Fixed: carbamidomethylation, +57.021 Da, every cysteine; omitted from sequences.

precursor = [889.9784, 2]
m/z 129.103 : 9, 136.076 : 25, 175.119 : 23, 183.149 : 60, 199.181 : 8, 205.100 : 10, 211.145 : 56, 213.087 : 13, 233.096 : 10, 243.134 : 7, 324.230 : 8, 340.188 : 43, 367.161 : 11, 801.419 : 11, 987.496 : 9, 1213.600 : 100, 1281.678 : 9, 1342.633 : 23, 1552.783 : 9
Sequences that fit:
* LLPIEPEWVNAVNER (very high)
Mods: none
Chemical formula: C81H127N21O24
Calculated mass: 1777.9363 Da
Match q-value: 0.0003
Neutral mass: 1777.942 Da
Peak annotations:
| m/z | ion |
|---|---|
| 175.119 | y_1 |
| 183.149 | int LP-CO |
| 199.181 | a_2 |
| 211.145 | int LP |
| 243.134 | int IE |
| 324.230 | b_3 |
| 340.188 | int PIE |
| 801.419 | y_7 |
| 987.496 | y_8 |
| 1213.600 | y_10 |
| 1342.633 | y_11 |
| 1552.783 | y_13 |

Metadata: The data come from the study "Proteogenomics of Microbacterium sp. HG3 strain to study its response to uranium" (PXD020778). Source species: Microbacterium sp. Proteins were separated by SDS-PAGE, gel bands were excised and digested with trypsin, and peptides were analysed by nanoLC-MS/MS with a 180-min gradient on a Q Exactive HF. Cleaved with trypsin. Recorded on Q Exactive HF.